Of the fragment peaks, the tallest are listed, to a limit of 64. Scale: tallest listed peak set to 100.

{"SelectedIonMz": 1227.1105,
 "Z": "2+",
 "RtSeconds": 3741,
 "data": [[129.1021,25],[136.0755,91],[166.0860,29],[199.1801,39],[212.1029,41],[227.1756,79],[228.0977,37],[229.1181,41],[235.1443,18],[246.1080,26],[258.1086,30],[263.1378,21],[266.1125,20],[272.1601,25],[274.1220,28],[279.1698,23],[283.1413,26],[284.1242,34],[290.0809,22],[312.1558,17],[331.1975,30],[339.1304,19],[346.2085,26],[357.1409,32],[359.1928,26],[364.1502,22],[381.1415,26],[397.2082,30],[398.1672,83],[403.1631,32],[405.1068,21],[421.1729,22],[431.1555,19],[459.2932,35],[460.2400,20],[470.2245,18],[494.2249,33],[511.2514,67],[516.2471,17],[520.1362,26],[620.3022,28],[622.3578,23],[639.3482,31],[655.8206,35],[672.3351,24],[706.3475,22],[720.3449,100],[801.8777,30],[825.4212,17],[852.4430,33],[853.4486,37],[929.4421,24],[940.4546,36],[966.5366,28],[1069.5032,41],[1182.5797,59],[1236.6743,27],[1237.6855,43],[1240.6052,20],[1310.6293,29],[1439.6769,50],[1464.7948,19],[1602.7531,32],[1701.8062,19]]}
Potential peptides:
#1 NPADLKWDEIGAEYVVESTGLF (90%)
Modifications: none
Formula: C112H165N25O37
Theoretical neutral mass: 2452.1798 Da
Mass error: +10.8 ppm
Neutral mass: 2452.206 Da
Cleavage: one end was not made by the enzyme
Peak annotations: {"Y immonium": 136.0755, "y1": 166.0860, "b2": 212.1029, "int STG-H2O": 228.0977, "int DL": 229.1181, "int YV-CO": 235.1443, "int STG": 246.1080, "int GAE": 258.1086, "int YV": 263.1378, "b3-NH3": 266.1125, "int TGL": 272.1601, "y2": 279.1698, "b3": 283.1413, "int PAD": 284.1242, "int STGL": 359.1928, "int AEY": 364.1502, "b4-NH3": 381.1415, "int PADL": 397.2082, "b4": 398.1672, "int GAEY": 421.1729, "int WDE": 431.1555, "b5-NH3": 494.2249, "b5": 511.2514, "b11^2+": 620.3022, "b6": 639.3482, "b12^2+": 655.8206, "b13^2+": 720.3449, "b14^2+": 801.8777, "b7": 825.4212, "b8": 940.4546, "b9": 1069.5032, "b10": 1182.5797, "b12": 1310.6293, "b13": 1439.6769, "b14": 1602.7531, "b15": 1701.8062}

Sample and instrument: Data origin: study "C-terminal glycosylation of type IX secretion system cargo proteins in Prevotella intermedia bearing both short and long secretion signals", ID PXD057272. Source organism: Prevotella intermedia ATCC 25611 = DSM 20706. Sample details: strain: ATCC 25611; medium: brain-heart infusion and tryptic soy broth with hemin, vitamin K and cysteine; time: 24 h growth. Proteolysis: trypsin. Note that the instrument was Orbitrap Fusion Lumos.